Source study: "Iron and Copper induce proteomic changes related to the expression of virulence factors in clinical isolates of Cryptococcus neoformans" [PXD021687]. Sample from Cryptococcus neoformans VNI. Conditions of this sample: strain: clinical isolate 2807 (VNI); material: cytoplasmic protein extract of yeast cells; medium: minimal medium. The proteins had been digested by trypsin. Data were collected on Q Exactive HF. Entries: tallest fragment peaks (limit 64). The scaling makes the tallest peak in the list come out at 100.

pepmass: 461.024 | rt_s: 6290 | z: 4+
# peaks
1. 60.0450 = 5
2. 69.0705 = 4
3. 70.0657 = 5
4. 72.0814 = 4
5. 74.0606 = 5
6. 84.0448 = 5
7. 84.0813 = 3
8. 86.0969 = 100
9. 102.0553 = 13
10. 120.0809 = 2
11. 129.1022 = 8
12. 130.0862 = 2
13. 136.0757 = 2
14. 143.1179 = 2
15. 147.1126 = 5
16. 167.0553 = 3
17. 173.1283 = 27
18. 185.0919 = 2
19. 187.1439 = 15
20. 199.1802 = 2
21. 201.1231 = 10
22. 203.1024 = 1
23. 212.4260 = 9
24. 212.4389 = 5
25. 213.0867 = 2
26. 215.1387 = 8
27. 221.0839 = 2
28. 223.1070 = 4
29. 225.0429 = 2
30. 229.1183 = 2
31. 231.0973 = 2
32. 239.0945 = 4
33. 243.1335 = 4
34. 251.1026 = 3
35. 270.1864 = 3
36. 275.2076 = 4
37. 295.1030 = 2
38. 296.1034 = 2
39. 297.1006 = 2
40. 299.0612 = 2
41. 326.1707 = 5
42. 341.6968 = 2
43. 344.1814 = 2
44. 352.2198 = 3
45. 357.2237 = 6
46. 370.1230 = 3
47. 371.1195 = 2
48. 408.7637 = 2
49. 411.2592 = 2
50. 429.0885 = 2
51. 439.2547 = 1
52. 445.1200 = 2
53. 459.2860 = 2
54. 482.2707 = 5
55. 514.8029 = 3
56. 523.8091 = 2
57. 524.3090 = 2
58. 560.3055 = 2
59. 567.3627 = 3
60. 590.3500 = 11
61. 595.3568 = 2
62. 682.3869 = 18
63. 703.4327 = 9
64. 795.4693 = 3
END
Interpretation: SIRPLDIETIIESVKK
P(correct): 99%
Modifications: none
Monoisotopic mass: 1840.0670 Da
Intensity explained: 82%
Protein: Pyruvate dehydrogenase E1 component subunit beta (CNAG_05059, J9VJC0)
Location: 307-322
Protein's organism: Cryptococcus neoformans
Neutral mass: 1840.067 Da
Fragment matches: 60.0450 [a1] | 70.0657 [immonium P] | 72.0814 [immonium V] | 74.0606 [y1++] | 84.0448 [immonium E-H2O] | 84.0813 [immonium K-NH3] | 86.0969 [immonium L/I] | 102.0553 [immonium E] | 129.1022 [y1-H2O] | 130.0862 [y1-NH3] | 147.1126 [y1] | 173.1283 [a2] | 187.1439 [int TI-CO] | 201.1231 [b2] | 203.1024 [int ET-CO] | 213.0867 [int ET-H2O] | 215.1387 [int TI] | 229.1183 [int LD] | 231.0973 [int ET] | 243.1335 [int IE] | 275.2076 [y2] | 326.1707 [int PLD] | 341.6968 [b6++] | 344.1814 [int IET] | 352.2198 [y6++] | 357.2237 [b3] | 408.7637 [y7++] | 439.2547 [int PLDI] | 459.2860 [y8++] | 482.2707 [int RPLD] | 514.8029 [y9-H2O++] | 523.8091 [y9++] | 524.3090 [y9++ 13C] | 567.3627 [b5] | 590.3500 [y5] | 682.3869 [b6] | 703.4327 [y6] | 795.4693 [b7]